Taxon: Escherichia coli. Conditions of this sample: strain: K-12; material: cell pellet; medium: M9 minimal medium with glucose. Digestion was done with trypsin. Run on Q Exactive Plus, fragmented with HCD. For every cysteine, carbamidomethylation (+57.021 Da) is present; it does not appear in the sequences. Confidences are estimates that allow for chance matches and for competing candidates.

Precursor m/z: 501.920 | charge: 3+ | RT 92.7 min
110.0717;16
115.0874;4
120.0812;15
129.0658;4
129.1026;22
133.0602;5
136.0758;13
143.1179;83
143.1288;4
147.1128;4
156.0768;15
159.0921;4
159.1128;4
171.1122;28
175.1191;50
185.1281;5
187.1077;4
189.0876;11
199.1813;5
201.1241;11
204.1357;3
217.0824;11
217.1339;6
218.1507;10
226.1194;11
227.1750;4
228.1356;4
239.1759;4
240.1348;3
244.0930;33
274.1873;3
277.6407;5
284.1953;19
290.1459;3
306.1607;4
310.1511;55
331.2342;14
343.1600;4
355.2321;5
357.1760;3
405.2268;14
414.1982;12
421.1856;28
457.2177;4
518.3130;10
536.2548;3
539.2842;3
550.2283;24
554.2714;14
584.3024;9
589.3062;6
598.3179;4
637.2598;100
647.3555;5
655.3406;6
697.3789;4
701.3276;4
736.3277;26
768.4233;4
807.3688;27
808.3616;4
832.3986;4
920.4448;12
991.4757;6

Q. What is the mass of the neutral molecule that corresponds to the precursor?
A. That works out to 1502.738 Da: (m/z − 1.00728) × 3.

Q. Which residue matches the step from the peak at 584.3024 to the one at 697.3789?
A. Between the peaks lies a gap of 113.0765, matching leucine or isoleucine (L/I), for which the residue mass is 113.0841.

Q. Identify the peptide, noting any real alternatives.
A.
- GIDQVALAVSEMDR: almost certain, 99%

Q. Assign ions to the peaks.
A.
* 143.1179 = a2
* 159.1128 = internal VS-CO
* 171.1122 = b2
* 175.1191 = y1
* 185.1281 = internal AL
* 187.1077 = internal VS
* 189.0876 = internal SE-CO
* 217.0824 = internal SE
* 228.1356 = internal QV
* 244.0930 = internal DQ
* 284.1953 = internal VAL
* 290.1459 = y2
* 343.1600 = internal DQV
* 355.2321 = internal VALA
* 357.1760 = internal IDQ
* 414.1982 = b4
* 421.1856 = y3
* 550.2283 = y4
* 584.3024 = b6
* 637.2598 = y5
* 697.3789 = b7
* 736.3277 = y6
* 768.4233 = b8
* 807.3688 = y7
* 920.4448 = y8
* 991.4757 = y9

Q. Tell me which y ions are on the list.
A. y1, y2, y3, y4, y5, y6, y7, y8 and y9.

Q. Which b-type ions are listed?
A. b2, b4, b6, b7 and b8.

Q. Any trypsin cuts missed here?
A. None were missed.